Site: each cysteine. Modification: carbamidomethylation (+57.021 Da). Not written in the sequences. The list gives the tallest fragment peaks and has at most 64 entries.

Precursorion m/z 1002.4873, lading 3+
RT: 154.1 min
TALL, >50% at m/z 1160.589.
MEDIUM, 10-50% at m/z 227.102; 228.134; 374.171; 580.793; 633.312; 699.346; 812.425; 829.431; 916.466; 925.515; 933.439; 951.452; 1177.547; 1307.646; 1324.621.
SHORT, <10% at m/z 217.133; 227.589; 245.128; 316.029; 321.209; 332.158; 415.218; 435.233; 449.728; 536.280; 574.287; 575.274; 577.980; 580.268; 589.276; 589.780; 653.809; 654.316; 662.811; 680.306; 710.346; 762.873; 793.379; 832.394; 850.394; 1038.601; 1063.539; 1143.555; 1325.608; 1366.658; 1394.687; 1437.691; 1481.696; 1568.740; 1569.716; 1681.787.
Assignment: ATGPHDTLGTPEFLSSSFPFSPVGNLCR[+14.0157] (0.85)
Formula: C134H201N35O42S
Monoisotopic mass: 3004.4389 Da
Precursor error: +0.4 ppm
Explained intensity: 84%
Source protein: Myotubularin-related protein 10 (Mtmr10, Q7TPM9)
Protein's organism: Mus musculus
Peaks accounted for: int FP-CO at 217.133, int PE at 227.102, int NL at 228.134, int FP at 245.128, int SFP at 332.158, int PEF at 374.171, y7^2 at 415.218, y8-H2O^2 at 449.728, int PEFLS at 574.287, b12-H2O^2 at 580.268, y10^2 at 580.793, b12^2 at 589.276, b12^2+i at 589.780, y5 at 633.312, b13-H2O^2 at 653.809, b13-H2O^2+i at 654.316, b13^2 at 662.811, b7 at 680.306, b14-H2O^2 at 710.346, b15^2 at 762.873, b8 at 793.379, y7 at 829.431, b9-H2O at 832.394, b9 at 850.394, y8 at 916.466, b10-H2O at 933.439, b10 at 951.452, y9 at 1063.539, y10-NH3 at 1143.555, y10 at 1160.589, b12 at 1177.547, y11 at 1307.646, b13 at 1324.621, y12 at 1394.687, b14 at 1437.691, y13 at 1481.696, y14 at 1568.740

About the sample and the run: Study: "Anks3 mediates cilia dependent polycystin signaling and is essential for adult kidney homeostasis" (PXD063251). Source species: Mus musculus. Sample details: strain: Pkd1 flox/flox; Pax8rtTA; TetOCre; material: primary kidney cell culture; extract: anti-Anks3 immunoprecipitate, 75 kDa gel band. Digestion: trypsin. Instrument: Q Exactive Plus.